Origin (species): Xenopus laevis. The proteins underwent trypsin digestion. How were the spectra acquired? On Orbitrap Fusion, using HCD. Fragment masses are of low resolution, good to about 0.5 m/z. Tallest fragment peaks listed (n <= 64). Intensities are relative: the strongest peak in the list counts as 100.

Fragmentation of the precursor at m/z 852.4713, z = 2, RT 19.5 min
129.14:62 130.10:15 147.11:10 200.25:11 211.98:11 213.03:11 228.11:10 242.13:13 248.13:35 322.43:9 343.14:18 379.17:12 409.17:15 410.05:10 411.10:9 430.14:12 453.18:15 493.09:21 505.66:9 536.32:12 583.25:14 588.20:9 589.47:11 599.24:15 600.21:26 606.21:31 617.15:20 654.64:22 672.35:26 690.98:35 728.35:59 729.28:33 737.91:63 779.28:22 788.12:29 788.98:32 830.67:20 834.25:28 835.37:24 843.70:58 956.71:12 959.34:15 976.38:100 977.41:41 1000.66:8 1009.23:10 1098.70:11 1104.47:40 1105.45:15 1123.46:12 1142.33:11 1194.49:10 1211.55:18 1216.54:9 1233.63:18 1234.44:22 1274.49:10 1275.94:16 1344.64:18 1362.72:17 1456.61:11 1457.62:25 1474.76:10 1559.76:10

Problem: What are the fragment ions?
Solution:
129.14 y(1)-H2O
147.11 y(1)
211.98 b(2)-H2O
248.13 y(2)
343.14 b(3)
379.17 y(3)
453.18 b(4)-H2O
493.09 y(4)
583.25 b(5)-NH3
588.20 y(5)-H2O
600.21 b(5)
606.21 y(5)
617.15 y(11)^2
672.35 y(12)-H2O^2
728.35 b(6)
729.28 b(6) iso1
737.91 y(13)^2
779.28 b(14)^2 or y(14)-H2O^2
843.70 precursor-H2O^2
959.34 y(9)-NH3
976.38 y(9)
977.41 y(9) iso1
1104.47 y(10)
1105.45 y(10) iso1
1194.49 b(11)-NH3
1211.55 b(11)
1216.54 y(11)-NH3
1233.63 y(11)
1456.61 b(13)
1457.62 y(13)-NH3
1474.76 y(13)

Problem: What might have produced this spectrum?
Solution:
#1 KTLQEKPSSVLNMTK: 0.99

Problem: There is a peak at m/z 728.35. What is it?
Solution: mz=728.35; ion=b(6); description=the first 6 residues (KTLQEK), charge 1+

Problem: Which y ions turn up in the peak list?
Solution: y1, y2, y3, y4, y5, y9, y10, y11 and y13.